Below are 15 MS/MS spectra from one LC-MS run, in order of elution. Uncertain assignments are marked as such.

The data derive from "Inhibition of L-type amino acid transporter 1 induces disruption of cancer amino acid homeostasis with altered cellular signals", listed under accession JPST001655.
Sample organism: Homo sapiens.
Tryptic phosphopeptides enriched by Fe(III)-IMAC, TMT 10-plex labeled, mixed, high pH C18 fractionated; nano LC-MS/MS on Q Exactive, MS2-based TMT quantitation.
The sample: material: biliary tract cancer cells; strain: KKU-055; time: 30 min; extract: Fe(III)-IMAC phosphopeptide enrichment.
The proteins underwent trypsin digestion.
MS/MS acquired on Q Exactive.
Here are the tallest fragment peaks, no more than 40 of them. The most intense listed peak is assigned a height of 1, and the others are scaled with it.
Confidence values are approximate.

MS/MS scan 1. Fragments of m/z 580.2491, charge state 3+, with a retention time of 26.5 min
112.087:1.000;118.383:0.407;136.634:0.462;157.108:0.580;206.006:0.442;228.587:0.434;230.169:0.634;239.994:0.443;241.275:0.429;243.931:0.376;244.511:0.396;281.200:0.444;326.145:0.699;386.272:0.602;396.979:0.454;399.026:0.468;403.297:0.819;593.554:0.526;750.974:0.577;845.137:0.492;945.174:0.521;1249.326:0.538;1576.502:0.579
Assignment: no reliable match
Precursor neutral mass: 1737.725 Da

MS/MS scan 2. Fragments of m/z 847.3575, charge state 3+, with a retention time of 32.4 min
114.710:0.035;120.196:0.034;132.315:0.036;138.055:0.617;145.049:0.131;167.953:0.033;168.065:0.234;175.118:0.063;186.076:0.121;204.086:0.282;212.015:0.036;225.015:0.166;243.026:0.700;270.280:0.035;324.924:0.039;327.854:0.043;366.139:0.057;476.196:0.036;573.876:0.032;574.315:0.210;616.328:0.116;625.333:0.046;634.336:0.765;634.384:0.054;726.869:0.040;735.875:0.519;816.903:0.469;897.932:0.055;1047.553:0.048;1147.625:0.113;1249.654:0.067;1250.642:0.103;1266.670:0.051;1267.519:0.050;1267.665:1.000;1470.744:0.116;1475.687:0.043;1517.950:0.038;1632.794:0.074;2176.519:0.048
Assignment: no confident match
Precursor neutral mass: 2539.051 Da

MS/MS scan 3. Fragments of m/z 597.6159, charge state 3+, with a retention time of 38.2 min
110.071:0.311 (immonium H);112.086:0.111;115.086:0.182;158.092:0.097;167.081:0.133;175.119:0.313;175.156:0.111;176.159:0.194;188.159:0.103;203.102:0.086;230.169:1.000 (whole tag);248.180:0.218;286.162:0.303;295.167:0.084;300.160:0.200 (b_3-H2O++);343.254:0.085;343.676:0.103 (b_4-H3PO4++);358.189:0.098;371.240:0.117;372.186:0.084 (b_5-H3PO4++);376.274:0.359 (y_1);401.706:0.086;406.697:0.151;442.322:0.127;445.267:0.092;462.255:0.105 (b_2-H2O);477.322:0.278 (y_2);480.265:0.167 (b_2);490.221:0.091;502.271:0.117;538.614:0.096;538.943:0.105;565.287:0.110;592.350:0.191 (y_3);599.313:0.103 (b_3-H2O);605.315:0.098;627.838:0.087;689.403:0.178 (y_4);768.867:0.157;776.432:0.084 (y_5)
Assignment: [TMT6plex]-YSHS[Phospho]GSSSPDTK[TMT6plex]
Confidence in the match: moderate, 65%
Also possible: [TMT6plex]-YS[Phospho]HSGSSSPDTK[TMT6plex] (very weak, 30%)
Precursor neutral mass: 1789.826 Da

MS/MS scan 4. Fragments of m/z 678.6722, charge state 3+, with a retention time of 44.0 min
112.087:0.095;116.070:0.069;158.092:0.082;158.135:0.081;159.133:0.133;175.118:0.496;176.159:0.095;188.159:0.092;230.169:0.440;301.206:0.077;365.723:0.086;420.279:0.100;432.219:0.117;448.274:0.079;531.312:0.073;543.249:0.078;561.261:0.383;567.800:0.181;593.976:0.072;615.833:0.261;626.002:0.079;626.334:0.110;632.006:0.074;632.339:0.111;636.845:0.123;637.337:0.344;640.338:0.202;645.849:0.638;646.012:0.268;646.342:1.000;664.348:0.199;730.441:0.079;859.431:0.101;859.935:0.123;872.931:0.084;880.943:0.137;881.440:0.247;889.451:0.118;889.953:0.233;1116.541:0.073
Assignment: no peptide assigned
Precursor neutral mass: 2032.995 Da

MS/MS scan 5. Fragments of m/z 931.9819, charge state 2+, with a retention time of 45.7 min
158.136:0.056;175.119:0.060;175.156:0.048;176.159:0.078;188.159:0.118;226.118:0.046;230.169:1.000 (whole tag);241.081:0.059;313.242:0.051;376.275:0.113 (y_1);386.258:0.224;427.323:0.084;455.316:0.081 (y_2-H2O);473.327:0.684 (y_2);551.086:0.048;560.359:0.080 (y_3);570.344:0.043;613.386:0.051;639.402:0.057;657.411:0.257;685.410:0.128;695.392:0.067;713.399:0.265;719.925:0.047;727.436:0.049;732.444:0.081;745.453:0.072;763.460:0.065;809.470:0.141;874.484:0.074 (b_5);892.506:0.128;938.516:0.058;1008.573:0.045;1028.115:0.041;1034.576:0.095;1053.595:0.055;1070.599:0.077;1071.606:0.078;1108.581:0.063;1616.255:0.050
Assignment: [Acetyl]-M[Oxidation]K[TMT6plex]EVVY[Phospho]WSPK[TMT6plex]
Confidence in the match: weak, 50%
Also possible: [Acetyl]-M[Oxidation]K[TMT6plex]EVVYWS[Phospho]PK[TMT6plex] (very weak, 15%)
Precursor neutral mass: 1861.949 Da

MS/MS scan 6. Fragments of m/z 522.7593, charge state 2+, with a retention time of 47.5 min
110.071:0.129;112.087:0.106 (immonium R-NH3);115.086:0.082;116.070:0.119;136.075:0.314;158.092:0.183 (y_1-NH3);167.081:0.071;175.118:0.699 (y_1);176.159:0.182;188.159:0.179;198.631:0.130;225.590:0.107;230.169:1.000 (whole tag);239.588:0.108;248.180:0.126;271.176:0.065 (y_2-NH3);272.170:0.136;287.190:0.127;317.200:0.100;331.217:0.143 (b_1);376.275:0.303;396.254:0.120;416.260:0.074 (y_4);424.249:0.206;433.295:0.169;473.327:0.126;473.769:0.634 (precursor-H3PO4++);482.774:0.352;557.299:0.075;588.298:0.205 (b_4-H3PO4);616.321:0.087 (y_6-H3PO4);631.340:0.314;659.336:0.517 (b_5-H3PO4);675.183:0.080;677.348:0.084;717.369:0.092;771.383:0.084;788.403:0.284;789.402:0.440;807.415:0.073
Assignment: [TMT6plex]-TMS[Phospho]GAIR
Confidence in the match: strong, 95%
Error: +0.3 ppm | Bonds covered: 3 of 6 | Precursor neutral mass: 1043.504 Da

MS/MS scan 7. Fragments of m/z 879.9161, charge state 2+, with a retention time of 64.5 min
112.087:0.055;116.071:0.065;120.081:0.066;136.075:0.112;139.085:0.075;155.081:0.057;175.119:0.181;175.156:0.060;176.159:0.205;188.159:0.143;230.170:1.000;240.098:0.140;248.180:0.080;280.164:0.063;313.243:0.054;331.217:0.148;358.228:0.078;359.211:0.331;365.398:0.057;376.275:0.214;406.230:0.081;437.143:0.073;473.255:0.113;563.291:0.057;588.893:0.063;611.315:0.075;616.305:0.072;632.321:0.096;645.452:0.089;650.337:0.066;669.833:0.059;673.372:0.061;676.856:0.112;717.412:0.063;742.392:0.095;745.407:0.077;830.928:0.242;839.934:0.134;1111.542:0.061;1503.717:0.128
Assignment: unassigned
Precursor neutral mass: 1757.818 Da

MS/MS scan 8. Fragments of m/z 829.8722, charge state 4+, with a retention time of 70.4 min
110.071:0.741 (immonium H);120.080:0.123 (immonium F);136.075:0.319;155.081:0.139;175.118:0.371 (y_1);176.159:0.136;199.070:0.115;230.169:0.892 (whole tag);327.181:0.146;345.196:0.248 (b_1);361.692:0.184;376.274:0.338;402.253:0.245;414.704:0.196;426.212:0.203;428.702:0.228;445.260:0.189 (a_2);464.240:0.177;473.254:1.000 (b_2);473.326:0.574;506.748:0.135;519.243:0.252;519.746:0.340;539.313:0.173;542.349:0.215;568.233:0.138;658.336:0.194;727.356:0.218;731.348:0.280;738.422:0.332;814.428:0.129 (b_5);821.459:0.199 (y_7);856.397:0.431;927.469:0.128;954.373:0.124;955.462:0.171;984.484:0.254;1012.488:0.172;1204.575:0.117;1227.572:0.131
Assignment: [TMT6plex]-DQPPFGDS[Phospho]DDSVEADK[TMT6plex]SS[Phospho]PGIHLER
Confidence in the match: very weak, 20%
Also possible: [TMT6plex]-DQPPFGDSDDS[Phospho]VEADK[TMT6plex]SS[Phospho]PGIHLER (very weak, 15%); [TMT6plex]-DQPPFGDSDDSVEADK[TMT6plex]S[Phospho]S[Phospho]PGIHLER (very weak, 10%)
Precursor neutral mass: 3315.460 Da

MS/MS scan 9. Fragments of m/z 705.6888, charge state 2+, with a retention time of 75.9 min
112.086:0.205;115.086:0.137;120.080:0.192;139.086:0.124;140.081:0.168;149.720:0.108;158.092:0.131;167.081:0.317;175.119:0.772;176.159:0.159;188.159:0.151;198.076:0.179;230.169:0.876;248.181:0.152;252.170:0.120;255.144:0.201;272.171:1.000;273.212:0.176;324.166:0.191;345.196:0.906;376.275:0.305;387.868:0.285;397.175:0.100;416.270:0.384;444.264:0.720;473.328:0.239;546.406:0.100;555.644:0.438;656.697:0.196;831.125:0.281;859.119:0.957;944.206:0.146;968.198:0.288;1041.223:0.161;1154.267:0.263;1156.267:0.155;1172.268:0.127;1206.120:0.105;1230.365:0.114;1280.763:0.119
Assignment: no confident match
Precursor neutral mass: 1409.363 Da

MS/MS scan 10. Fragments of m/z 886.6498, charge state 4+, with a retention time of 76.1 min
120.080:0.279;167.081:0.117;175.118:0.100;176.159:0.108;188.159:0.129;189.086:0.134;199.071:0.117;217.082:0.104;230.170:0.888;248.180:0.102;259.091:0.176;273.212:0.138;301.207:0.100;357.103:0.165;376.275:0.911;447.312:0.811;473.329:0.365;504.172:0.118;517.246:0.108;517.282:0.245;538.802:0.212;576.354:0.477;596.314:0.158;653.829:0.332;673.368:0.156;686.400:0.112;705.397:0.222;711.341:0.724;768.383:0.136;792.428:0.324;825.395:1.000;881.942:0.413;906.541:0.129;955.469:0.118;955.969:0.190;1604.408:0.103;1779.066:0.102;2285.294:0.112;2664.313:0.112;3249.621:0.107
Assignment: not identified
Precursor neutral mass: 3542.570 Da

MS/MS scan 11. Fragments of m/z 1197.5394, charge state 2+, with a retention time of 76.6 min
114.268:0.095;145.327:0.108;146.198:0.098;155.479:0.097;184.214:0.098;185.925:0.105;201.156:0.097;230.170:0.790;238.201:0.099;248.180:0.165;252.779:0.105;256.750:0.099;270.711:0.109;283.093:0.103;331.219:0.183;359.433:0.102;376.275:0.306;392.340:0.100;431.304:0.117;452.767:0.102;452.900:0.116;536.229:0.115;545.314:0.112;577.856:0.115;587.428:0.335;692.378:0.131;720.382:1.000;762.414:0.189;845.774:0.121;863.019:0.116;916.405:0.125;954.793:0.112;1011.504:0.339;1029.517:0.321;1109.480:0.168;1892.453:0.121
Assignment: no reliable match
Precursor neutral mass: 2393.064 Da

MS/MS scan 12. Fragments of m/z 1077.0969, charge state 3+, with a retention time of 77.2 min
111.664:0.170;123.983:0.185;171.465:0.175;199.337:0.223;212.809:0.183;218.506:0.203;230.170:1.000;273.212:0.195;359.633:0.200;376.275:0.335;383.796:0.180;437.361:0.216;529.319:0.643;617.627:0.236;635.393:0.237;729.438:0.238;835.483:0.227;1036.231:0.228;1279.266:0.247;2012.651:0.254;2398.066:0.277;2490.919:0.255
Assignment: none found
Precursor neutral mass: 3228.269 Da

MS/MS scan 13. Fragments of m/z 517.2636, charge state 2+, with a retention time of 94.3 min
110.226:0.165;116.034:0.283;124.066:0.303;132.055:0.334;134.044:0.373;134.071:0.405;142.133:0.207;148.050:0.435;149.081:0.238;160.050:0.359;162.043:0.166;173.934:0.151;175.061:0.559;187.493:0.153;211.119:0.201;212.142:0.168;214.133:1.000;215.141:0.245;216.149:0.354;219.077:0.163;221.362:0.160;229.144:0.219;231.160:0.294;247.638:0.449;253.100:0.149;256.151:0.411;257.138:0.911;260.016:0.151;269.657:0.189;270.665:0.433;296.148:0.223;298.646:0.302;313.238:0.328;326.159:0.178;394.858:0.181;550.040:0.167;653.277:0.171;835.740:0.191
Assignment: no peptide assigned
Precursor neutral mass: 1032.513 Da

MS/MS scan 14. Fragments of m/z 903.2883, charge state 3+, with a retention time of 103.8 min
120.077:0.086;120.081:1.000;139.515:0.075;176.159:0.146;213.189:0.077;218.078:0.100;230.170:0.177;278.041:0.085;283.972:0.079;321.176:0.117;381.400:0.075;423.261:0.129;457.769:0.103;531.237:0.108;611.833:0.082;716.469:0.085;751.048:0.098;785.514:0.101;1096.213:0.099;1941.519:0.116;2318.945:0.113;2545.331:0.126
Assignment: no peptide assigned
Precursor neutral mass: 2706.843 Da

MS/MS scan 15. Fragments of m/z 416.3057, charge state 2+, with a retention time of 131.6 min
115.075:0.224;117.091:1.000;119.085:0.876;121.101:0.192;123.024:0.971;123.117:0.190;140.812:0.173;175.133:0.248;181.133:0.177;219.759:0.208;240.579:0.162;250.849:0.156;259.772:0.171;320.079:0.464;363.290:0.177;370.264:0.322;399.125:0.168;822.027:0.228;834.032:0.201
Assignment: no peptide assigned
Precursor neutral mass: 830.597 Da